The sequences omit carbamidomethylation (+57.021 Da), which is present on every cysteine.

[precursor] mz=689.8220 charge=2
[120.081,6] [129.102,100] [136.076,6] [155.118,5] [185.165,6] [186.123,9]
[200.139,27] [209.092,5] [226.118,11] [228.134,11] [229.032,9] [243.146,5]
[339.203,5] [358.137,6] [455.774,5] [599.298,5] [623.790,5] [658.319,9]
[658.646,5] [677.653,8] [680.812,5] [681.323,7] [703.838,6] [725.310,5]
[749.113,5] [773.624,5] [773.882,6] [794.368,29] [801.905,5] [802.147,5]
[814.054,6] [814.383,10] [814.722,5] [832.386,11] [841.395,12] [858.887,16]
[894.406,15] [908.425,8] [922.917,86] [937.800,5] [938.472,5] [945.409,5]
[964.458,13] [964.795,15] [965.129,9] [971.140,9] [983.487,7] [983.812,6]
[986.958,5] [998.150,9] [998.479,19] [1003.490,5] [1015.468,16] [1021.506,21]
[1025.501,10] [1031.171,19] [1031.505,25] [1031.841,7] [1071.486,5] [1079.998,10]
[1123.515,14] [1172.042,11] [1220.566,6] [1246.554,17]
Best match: KGPSGYGFNLHSD
Probability correct: 0.90
Competing matches: -
Chemical formula: C61H87N17O20
Bonds covered: 4 of 12
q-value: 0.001
Protein match: Na(+)/H(+) exchange regulatory cofactor NHE-RF1 (NHERF1, O14745)
Residues: 159-171
Observed mass: 1377.629 Da
Marked peaks: b8 = 794.368, b10 = 1021.506, b2 = 186.123, b9 = 908.425, imm(Y) = 136.076, imm(F) = 120.081, y3 = 358.137, precursor-H2O(2+) = 680.812, b10-H2O = 1003.490

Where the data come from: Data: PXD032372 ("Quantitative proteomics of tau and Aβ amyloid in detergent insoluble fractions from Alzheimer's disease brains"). The origin of the sample is Homo sapiens. Experimental condition: material: frontal cortex; clinical group: Alzheimer's disease. Digestion enzyme: Lys-N. Tandem mass spectra were obtained on Orbitrap Eclipse by means of HCD fragmentation.